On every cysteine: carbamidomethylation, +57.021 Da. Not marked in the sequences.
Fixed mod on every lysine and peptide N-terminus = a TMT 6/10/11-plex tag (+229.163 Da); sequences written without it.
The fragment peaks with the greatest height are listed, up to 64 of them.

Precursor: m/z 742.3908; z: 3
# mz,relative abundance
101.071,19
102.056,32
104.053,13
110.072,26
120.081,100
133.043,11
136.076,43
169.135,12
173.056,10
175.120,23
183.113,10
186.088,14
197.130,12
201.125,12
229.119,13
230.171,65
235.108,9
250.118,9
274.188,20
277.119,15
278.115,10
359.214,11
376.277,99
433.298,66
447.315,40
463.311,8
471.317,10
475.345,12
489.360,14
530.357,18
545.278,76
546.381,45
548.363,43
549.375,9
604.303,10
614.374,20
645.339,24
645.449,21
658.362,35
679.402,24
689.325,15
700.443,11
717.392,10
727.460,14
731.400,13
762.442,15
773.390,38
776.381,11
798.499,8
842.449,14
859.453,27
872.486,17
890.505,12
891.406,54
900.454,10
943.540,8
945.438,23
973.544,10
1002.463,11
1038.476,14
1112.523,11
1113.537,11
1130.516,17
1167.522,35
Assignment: SNVDMDFEVENAVLGK - 0.99
Calculated monoisotopic mass: 2224.1451 Da; Precursor error: +2.4 ppm; Intensity explained: 39%; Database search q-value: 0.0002; Protein: Coagulation factor XIII A chain (F13A1, P00488); Order taken from the database: S1-D4, V9-A12
Matched peaks: 102.056 -> imm. E, 104.053 -> imm. M, 120.081 -> imm. F, 230.171 -> whole tag, 376.277 -> y(1), 433.298 -> y(2), 546.381 -> y(3), 645.339 -> b(4), 645.449 -> y(4), 776.381 -> b(5), 891.406 -> b(6), 1038.476 -> b(7), 1167.522 -> b(8)

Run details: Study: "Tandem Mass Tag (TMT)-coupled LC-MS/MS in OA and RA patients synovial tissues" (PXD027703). This one is from Homo sapiens. Quantitative proteomics comparing synovial tissue from rheumatoid arthritis and osteoarthritis patients undergoing joint replacement. Patient samples were pooled into three groups per disease, TMT-labelled, combined into one multiplex and fractionated by high pH reversed phase; each run is one fraction of the mixed sample. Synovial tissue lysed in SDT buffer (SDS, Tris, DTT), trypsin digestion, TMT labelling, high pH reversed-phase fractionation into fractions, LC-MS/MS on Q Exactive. Sample conditions: run type: fraction series; material: synovial tissue; mixed groups: rheumatoid arthritis pools and osteoarthritis pools; extract: high pH reversed-phase peptide fraction. The protein sample was treated with trypsin for digestion. The instrument was Q Exactive, and the fragmentation method was HCD.